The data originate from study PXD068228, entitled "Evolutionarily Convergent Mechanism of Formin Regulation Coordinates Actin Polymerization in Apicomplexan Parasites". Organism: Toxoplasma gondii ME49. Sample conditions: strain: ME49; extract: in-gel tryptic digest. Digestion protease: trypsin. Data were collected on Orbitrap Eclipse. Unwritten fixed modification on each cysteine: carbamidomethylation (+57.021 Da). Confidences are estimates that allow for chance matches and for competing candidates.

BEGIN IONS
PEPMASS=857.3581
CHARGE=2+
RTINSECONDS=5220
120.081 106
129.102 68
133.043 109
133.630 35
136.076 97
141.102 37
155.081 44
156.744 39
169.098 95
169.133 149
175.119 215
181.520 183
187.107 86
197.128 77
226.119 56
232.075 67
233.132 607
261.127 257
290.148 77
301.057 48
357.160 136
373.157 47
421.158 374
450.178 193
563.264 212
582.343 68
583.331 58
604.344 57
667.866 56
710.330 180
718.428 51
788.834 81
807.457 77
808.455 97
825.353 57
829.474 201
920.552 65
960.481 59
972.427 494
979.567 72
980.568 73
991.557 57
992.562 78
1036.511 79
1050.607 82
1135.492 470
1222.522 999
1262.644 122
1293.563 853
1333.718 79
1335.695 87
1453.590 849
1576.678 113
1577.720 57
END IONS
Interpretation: M[+15.9949]LCASYDFFLCDR
Confidence: secure, 98%
Chemical formula: C74H108N18O23S3 | Cleavages seen: 10 of 12 | Source protein: Ribosomal L1p/L10e family protein (TGME49_314750, A0A125YLK2) | Position in protein: 225-237 | Taxon: Toxoplasma gondii | Residues the ladder does not order: M1-L2, D7-F8
Assigned peaks:
  120.081 immonium F
  133.043 immonium C(cam)
  136.076 immonium Y
  175.119 y1+
  197.128 b2-CH4SO+
  232.075 int CA
  233.132 a2+
  261.127 b2+
  290.148 y2+
  357.160 b3-CH4SO+
  421.158 b3+
  450.178 y3+
  563.264 y4+
  710.330 y5+
  972.427 y7+
  1135.492 y8+
  1222.522 y9+
  1293.563 y10+
  1453.590 y11+